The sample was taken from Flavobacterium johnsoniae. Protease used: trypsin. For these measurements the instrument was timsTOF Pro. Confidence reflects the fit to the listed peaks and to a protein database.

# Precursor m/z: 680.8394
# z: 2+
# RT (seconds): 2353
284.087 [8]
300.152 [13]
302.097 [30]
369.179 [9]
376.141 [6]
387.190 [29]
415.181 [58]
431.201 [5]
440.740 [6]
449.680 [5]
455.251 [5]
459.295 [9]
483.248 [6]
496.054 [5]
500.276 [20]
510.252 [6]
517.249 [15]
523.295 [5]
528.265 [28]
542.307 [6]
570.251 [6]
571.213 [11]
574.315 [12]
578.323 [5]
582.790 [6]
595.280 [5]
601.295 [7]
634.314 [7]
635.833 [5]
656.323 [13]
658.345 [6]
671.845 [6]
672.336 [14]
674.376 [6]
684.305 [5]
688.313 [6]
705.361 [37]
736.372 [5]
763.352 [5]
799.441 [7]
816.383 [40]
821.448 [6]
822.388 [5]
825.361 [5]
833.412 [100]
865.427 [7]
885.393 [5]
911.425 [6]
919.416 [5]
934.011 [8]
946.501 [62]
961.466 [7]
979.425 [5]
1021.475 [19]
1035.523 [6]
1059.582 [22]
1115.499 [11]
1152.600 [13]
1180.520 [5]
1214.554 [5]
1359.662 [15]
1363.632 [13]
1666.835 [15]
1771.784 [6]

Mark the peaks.
b3-H2O (284.087) | int GEL (300.152) | b3 (302.097) | b4 (415.181) | y4 (459.295) | b5-H2O (510.252) | b5 (528.265) | y5 (574.315) | b6 (656.323) | y6 (705.361) | y7-NH3 (816.383) | y7 (833.412) | y8 (946.501) | y9 (1059.582) | b10 (1115.499)

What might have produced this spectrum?
N(deam)GELIQMDNVVK (0.98)

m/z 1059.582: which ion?
m/z 1059.582 is labelled y9, which refers to the last 9 residues (LIQMDNVVK), charge 1+.

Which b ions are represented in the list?
b3, b4, b5, b6 and b10.

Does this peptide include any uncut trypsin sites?
No.

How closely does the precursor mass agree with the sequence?
Referenced to the computed m/z of 680.8425, the error is -4.5 ppm.